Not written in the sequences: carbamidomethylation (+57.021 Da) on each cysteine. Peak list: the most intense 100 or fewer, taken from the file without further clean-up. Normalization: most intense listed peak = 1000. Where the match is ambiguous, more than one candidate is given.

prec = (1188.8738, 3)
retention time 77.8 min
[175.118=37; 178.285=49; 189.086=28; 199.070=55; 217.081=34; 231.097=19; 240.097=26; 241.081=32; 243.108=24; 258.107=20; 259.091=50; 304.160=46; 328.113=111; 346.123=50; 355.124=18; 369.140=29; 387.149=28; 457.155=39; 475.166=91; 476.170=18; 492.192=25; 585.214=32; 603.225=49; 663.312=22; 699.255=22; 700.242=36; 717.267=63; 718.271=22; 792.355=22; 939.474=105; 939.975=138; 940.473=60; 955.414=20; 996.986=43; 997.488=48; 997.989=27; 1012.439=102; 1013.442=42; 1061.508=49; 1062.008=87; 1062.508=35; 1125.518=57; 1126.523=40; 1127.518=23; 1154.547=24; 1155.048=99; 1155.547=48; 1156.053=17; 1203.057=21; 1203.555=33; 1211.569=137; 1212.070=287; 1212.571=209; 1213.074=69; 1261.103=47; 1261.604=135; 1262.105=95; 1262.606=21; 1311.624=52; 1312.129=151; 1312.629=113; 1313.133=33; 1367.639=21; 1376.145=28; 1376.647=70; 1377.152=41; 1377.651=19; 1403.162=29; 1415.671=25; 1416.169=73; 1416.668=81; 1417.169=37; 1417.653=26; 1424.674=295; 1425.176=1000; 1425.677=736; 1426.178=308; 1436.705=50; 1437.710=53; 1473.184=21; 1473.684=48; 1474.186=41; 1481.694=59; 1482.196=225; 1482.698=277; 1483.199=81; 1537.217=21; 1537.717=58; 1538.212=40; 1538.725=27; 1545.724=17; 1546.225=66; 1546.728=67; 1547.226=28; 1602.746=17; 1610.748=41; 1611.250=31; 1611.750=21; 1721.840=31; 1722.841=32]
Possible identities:
- DTEEQNPETVNWEDRPSTPTILGYEVMEER, confident
Modifications: none | Theoretical neutral mass: 3563.5998 Da | Precursor mass error: -0.1 ppm | Bond coverage: 22 of 29 | Protein: Sorting nexin-16 (SNX16, P57768) | Location: 92-121
Annotation:
175.118  y1
304.160  y2
663.312  y5
792.355  y6
955.414  y7
1012.439  y8
1125.518  y9
1436.705  y12
1721.840  y15
939.474  y16^2
996.986  y17^2
1061.508  y18^2
1154.547  y19^2
1211.569  y20^2
1261.103  y21^2
1311.624  y22^2
1376.145  y23^2
1424.674  y24^2
1481.694  y25^2
1545.724  y26^2
217.081  b2
346.123  b3
475.166  b4
603.225  b5
717.267  b6
1203.057  y20-NH3^2
1367.639  y23-NH3^2
1415.671  y24-H2O^2
1416.169  y24-NH3^2
1473.184  y25-NH3^2
1537.217  y26-NH3^2
199.070  b2-H2O
328.113  b3-H2O
457.155  b4-H2O
585.214  b5-H2O
699.255  b6-H2O
700.242  b6-NH3
189.086  a2
369.140  internal-EEQ-H2O
387.149  internal-EEQ
476.170  b4+i
718.271  b6+i
939.975  y16^2+i
940.473  y16^2+2i
997.488  y17^2+i
997.989  y17^2+2i
1013.442  y8+i
1062.008  y18^2+i
1062.508  y18^2+2i
1126.523  y9+i
1127.518  y9+2i
1203.555  y20-NH3^2+i
1212.070  y20^2+i
1212.571  y20^2+2i
1213.074  y20^2+3i
1261.604  y21^2+i
1262.105  y21^2+2i
1262.606  y21^2+3i
1312.129  y22^2+i
1312.629  y22^2+2i
1313.133  y22^2+3i
1376.647  y23^2+i
1377.152  y23^2+2i
1377.651  y23^2+3i
1416.668  y24-NH3^2+i
1417.169  y24-NH3^2+2i
1437.710  y12+i
1473.684  y25-NH3^2+i
1474.186  y25-NH3^2+2i
1537.717  y26-NH3^2+i
1538.212  y26-NH3^2+2i
1538.725  y26-NH3^2+3i
1722.841  y15+i

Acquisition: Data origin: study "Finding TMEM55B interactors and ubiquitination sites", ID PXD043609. Organism(s): Homo sapiens. The sample: strain: U2OS; material: cells; genotype: overexpression of TMEM55B-GFP; extract: GFP immunoprecipitation, gel bands. Cleaved with trypsin. The measurements used Orbitrap Fusion Lumos as the mass spectrometer and HCD for fragmentation.